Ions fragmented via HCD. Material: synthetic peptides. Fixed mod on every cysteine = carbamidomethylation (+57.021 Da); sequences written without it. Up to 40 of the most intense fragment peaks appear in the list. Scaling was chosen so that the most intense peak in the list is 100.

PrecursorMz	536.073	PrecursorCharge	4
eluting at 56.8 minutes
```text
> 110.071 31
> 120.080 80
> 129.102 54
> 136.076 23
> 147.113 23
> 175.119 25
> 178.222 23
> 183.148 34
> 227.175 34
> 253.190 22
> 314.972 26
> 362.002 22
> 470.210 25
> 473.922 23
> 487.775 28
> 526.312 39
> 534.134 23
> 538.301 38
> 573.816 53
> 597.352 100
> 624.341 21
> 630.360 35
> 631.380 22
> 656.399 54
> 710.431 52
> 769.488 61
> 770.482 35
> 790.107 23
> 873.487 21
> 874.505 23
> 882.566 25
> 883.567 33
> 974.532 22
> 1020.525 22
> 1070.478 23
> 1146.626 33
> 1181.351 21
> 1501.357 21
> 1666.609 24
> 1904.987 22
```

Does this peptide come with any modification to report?
None.

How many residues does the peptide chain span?
Number of residues: 19.

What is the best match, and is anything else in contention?
1) LSKLDVLLLATTYIAHLTR (0.99)

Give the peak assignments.
110.071 -> immonium H | 136.076 -> immonium Y | 175.119 -> y1 | 227.175 -> int(LL) | 487.775 -> y8^2 | 526.312 -> y4 | 538.301 -> y9^2 | 573.816 -> y10^2 | 597.352 -> y5 | 630.360 -> y11^2 | 656.399 -> b6 | 710.431 -> y6 | 769.488 -> b7 | 873.487 -> y7 | 882.566 -> b8 | 1146.626 -> y10

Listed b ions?
b6, b7 and b8.